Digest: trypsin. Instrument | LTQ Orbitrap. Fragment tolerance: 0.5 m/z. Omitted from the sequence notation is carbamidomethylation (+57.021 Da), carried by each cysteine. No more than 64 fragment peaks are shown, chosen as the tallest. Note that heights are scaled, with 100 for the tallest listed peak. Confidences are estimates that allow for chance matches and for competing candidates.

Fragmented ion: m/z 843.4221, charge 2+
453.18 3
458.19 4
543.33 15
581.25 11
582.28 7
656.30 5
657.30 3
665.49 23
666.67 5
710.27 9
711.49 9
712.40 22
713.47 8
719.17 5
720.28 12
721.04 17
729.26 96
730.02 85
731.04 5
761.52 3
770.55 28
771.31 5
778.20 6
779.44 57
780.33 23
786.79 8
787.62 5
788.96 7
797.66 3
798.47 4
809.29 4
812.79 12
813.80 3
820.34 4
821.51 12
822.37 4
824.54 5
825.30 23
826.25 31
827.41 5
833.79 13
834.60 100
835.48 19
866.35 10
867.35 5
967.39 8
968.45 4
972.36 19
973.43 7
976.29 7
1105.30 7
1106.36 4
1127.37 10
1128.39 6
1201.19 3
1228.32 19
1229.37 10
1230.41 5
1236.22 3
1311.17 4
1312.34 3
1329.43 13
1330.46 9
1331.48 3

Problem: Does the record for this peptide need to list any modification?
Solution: The answer is no.

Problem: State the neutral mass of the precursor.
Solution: (m/z − 1.00728) × 2 = 1684.830 Da.

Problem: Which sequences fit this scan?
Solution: IDKTTCTGVEMFRK
Chance of being right: 99%

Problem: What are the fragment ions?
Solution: b4 458.19, y4 581.25, y11^2 665.49, y5 710.27, b6 719.17, y12-H2O^2 720.28, y12^2 729.26, y13^2 786.79, y6 809.29, b7 820.34, precursor-H2O^2 834.60, y7 866.35, y7 iso1 867.35, y8 967.39, y8 iso1 968.45, b9 976.29, b10 1105.30, b10 iso1 1106.36, y9 1127.37, y9 iso1 1128.39, y10 1228.32, y10 iso1 1229.37, y11 1329.43, y11 iso1 1330.46